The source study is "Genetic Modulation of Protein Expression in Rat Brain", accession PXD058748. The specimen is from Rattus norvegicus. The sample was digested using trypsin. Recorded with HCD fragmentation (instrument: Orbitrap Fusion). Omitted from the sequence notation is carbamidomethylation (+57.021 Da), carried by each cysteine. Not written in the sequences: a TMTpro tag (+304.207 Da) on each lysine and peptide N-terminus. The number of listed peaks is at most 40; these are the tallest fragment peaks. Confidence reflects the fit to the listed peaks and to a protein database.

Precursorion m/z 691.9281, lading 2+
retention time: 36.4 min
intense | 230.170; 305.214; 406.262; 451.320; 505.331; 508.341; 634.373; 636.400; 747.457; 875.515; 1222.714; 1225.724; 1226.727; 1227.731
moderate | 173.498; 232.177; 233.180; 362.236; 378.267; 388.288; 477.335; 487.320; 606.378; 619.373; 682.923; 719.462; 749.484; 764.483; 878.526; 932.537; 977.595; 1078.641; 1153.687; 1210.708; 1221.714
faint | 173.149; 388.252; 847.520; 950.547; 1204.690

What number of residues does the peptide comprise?
A total of 7 residues.

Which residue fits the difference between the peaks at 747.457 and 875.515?
The residue matching the gap of 128.058 is glutamine (Q), residue mass 128.059.

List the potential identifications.
TVELQGK
Posterior probability: 0.99

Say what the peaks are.
y1 451.320
y2 508.341
y3 636.400
y4 749.484
y5 878.526
y6 977.595
b1 406.262
b2 505.331
b3 634.373
b4 747.457
b5 875.515
b6 932.537
y3-NH3 619.373
b2-H2O 487.320
a1 378.267
a2 477.335
a3 606.378
a4 719.462
a5 847.520
prec-H2O(2+) 682.923
intact tag 305.214

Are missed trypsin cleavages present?
It has none.

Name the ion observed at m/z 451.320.
Peak at m/z 451.320, assigned y1: the last residue (K), charge 1+.